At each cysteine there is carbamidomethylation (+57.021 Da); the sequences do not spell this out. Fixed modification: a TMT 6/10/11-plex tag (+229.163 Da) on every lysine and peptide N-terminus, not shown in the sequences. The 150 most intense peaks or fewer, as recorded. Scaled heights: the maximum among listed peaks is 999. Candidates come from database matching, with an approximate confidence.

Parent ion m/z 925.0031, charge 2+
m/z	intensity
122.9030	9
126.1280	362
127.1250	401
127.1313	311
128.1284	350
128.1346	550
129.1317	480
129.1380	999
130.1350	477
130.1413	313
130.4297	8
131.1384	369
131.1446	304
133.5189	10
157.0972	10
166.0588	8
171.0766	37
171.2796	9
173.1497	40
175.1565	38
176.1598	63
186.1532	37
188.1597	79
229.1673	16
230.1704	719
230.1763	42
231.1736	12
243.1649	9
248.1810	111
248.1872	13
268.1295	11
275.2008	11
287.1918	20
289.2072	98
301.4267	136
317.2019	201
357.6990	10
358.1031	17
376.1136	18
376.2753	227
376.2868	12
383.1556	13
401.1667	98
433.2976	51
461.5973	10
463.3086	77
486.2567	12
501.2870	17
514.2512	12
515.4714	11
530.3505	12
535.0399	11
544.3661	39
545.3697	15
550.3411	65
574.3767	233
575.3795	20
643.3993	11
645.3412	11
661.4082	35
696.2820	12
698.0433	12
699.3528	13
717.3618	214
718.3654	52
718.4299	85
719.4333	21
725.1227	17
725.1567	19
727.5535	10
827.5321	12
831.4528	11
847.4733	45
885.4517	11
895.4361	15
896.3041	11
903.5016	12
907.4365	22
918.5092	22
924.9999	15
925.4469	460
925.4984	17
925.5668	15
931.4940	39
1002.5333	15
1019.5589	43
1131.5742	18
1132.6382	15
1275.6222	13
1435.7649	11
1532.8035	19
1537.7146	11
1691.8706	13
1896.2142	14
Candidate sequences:
1. SPSTDITAEGSPTK (99%)
Modified residues: only the fixed ones
Molecular formula: C73[13C]8H135N17[15N]2O29
Calculated mass: 1847.9882 Da
Precursor mass error: +1.9 ppm
Share of listed intensity explained: 80%
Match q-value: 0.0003
Protein: Potassium voltage-gated channel subfamily KQT member 5 (Kcnq5, Q9JK45)
Neutral mass: 1847.992 Da
Stretches of unproven order: P2-S3, T4-D5, P12-T13
Peak identities:
ion	m/z
reporter ion	126.13
reporter ion	127.13
reporter ion	127.13
reporter ion	128.13
reporter ion	128.13
reporter ion	129.13
reporter ion	129.14
reporter ion	130.14
reporter ion	130.14
reporter ion	131.14
reporter ion	131.14
intact tag	230.17
intact tag iso1	231.17
a1	289.21
b1	317.20
y1	376.28
int(PSTD)	401.17
b3	501.29
int(PSTDI)	514.25
y3	574.38
y3 iso1	575.38
y4-H2O	643.40
y4	661.41
b5-H2O	699.35
b5	717.36
b5 iso1	718.37
y5	718.43
y5 iso1	719.43
y6	847.47
a7	903.50
y7	918.51
p^2	925.00
p^2 iso1	925.50
b7	931.49
b8	1002.53
y8	1019.56
b9	1131.57
y9	1132.64
b11	1275.62
y13	1532.80

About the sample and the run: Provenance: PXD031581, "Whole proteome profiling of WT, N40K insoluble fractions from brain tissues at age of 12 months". The sample was prepared from Mus musculus. Sample conditions: run type: fraction series; material: hippocampus; time: 12 months of age; extract: RIPA-insoluble fraction (8 M urea, 2% SDS); tmt mix: wild type and N40K transgenic; fraction: 32. The digesting enzyme was trypsin. Instrument = Q Exactive HF; fragmentation = HCD.